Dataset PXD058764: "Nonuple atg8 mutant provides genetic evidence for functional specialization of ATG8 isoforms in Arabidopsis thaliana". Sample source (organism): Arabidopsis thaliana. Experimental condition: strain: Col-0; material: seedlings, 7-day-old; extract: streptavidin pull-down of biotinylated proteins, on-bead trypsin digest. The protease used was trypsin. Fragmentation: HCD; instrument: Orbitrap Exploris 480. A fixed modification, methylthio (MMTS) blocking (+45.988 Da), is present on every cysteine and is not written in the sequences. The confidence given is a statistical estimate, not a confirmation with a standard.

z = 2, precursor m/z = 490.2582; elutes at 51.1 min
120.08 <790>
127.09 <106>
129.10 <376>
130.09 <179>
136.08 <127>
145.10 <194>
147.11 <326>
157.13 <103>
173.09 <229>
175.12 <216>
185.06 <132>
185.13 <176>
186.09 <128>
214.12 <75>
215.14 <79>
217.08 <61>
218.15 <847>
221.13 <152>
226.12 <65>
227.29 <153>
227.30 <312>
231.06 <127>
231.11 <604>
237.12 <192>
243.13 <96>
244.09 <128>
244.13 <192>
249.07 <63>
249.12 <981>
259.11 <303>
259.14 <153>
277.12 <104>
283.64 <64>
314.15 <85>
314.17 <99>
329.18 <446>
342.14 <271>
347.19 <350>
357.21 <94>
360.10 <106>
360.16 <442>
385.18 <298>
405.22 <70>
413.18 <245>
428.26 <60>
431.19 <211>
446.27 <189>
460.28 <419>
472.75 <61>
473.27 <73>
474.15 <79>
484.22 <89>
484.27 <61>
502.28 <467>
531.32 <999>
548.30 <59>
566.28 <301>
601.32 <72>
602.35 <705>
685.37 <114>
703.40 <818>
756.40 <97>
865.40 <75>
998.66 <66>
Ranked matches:
- EFTAAIEAK | secure, 99%
Modifications: none; Elemental formula: C44H70N10O15; Monoisotopic mass: 978.5022 Da; Precursor mass error: -0.4 ppm; Share of listed intensity explained: 63%; Bonds covered: 7 of 8; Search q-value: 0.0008; Observed mass: 978.502 Da; Order not fixed by the main ion series: E1-F2
Explained peaks: y5 (531.32) | a2 (249.12) | y2 (218.15) | y7 (703.40) | F immonium (120.08) | y6 (602.35) | y3-H2O (329.18) | b3-H2O (360.16) | y4 (460.28) | y1-H2O (129.10) | y3 (347.19) | y1 (147.11) | b2-H2O (259.11) | int TA (173.09) | b4-H2O (431.19) | int TA-CO (145.10) | int TAA (244.13) | y1-NH3 (130.09) | int AI (185.13) | b2 (277.12) | int AI-CO (157.13) | int AIE (314.17) | int IE (243.13) | int TAAI (357.21) | int IE-CO (215.14) | int TAA-H2O (226.12)